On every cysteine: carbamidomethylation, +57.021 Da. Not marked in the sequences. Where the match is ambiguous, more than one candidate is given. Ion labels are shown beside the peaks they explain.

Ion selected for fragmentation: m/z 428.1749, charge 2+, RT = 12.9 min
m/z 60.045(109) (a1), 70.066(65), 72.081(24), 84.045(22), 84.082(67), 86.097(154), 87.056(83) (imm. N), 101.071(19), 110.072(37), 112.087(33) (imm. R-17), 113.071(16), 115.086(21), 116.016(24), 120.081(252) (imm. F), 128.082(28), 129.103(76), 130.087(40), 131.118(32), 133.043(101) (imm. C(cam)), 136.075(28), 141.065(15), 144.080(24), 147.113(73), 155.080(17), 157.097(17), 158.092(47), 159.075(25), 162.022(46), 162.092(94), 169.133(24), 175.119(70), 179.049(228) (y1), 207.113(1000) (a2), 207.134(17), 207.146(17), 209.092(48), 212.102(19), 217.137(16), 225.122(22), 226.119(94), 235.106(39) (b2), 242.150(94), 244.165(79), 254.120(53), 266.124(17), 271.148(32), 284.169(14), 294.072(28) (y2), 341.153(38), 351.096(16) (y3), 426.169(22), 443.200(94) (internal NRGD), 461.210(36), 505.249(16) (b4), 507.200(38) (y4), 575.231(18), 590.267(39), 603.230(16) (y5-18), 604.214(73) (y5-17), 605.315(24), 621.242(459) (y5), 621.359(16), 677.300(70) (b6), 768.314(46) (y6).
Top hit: SFNRGDC, 99%
Modifications: only the fixed ones; Chemical formula: C33H50N12O13S; Calculated mass: 854.3341 Da; Error: +1.3 ppm; Share of listed intensity explained: 60%; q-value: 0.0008; Neutral mass: 854.335 Da; Specificity: one end was not made by the enzyme; Order taken from the database: none

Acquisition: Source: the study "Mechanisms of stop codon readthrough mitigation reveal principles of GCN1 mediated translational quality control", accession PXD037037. The study covers Caenorhabditis elegans and Homo sapiens. The protease here was trypsin. How were the spectra acquired? On Q Exactive HF, using HCD.